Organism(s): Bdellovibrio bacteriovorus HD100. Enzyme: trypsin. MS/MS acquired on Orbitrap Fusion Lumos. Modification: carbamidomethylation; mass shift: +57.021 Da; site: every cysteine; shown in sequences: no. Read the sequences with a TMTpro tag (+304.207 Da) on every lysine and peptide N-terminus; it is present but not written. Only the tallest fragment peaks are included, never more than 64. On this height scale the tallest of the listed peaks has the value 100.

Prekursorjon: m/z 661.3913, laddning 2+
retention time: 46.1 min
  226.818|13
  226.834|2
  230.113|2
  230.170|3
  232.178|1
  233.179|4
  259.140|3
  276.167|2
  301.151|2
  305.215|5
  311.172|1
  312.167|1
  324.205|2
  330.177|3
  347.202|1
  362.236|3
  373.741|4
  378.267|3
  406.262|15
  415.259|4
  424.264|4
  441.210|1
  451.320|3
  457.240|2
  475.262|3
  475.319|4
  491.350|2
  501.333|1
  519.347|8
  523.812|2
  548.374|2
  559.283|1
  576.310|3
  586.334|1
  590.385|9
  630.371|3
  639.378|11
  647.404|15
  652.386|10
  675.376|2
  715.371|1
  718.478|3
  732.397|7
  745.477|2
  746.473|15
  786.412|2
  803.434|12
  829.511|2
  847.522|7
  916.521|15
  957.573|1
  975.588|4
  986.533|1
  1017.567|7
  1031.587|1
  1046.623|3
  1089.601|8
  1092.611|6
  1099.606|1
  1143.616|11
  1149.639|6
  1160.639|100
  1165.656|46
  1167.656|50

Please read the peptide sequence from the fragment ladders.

The precursor's neutral mass is 1320.768 Da, given m/z 661.3913 and charge 2+.

y ladder as read from the C-terminus, with water plus a proton (19.018) as the base:
y2 276.167: +257.149 = a mass that would fit R + T
y3 347.202: +71.035 = A
y4 475.262: +128.060 = Q
y5 576.310: +101.048 = T
y6 675.376: +99.066 = V
y7 732.397: +57.021 = G
y8 803.434: +71.037 = A
y9 916.521: +113.087 = L/I
Gap from the last y ion to MH+: 405.25 = T with the terminal +304.21

Here is the b series, read from the N-terminus and starting from a proton (1.007):
b1 406.262: +405.255 = T with the terminal +304.21
b2 519.347: +113.085 = L/I
b3 590.385: +71.038 = A
b4 647.404: +57.019 = G
b5 746.473: +99.069 = V
b6 847.522: +101.049 = T
b7 975.588: +128.066 = Q
b8 1046.623: +71.035 = A
The last b ion falls 257.14 short of MH+ minus water, which corresponds to a mass that would fit R + T

Together the steps give TLAGVTQA<257.149>, with each open stretch written as its mass. Any L could be I.

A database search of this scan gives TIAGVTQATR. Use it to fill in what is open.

- TR: calculated 257.149, observed 257.149
Whole peptide: calculated 1320.769 Da, measured 1320.768.

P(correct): 99%
Assigned peaks:
ion	m/z
y2 +TR	276.167
y3 +A	347.202
y4 +Q	475.262
y5 +T	576.310
y6 +V	675.376
y7 +G	732.397
y8 +A	803.434
y9 +I	916.521
b1 +T	406.262
b2 +I	519.347
b3 +A	590.385
b4 +G	647.404
b5 +V	746.473
b6 +T	847.522
b7 +Q	975.588
b8 +A	1046.623
y2-NH3	259.140
y3-NH3	330.177
y5-NH3	559.283
y7-NH3	715.371
y8-NH3	786.412
b2-H2O	501.333
b6-H2O	829.511
b7-H2O	957.573
a1	378.267
a2	491.350
a5	718.478
precursor-H2O++	652.386
int(TQA)	301.151
intact tag	305.215